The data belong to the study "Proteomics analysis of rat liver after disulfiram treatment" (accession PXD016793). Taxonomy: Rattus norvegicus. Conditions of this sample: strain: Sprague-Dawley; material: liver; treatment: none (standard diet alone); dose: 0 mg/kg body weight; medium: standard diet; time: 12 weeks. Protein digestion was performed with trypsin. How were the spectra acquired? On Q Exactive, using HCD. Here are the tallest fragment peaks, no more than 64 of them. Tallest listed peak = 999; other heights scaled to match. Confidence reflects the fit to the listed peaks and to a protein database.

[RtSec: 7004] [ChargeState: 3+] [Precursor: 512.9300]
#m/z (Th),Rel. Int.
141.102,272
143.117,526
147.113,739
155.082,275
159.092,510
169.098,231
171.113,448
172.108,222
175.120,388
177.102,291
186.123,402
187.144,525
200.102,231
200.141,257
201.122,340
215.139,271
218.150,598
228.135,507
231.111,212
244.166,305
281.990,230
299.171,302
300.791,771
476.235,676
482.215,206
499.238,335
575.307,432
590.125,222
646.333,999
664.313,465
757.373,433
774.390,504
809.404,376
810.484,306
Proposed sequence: QAVSMFVQAVEEAK
Est. probability: 99%
Modifications: none | Monoisotopic mass: 1535.7654 Da | Intensity explained: 58% | From protein: Alpha-aminoadipic semialdehyde dehydrogenase (Aldh7a1, Q64057) | Residues: 376-389 | Species: Rattus norvegicus | Residues the ladder does not order: Q1-A2, S4-F6
Fragment annotation:
| m/z | ion |
|---|---|
| 143.117 | internal AV-CO |
| 147.113 | y1 |
| 171.113 | internal AV |
| 172.108 | a2 |
| 200.102 | b2 |
| 200.141 | y2-H2O |
| 201.122 | y2-NH3 |
| 218.150 | y2 |
| 228.135 | internal VQ |
| 299.171 | b3 |
| 476.235 | y4 |
| 499.238 | b5-H2O |
| 575.307 | y5 |
| 646.333 | y6 |
| 664.313 | b6 |
| 757.373 | y7-NH3 |
| 774.390 | y7 |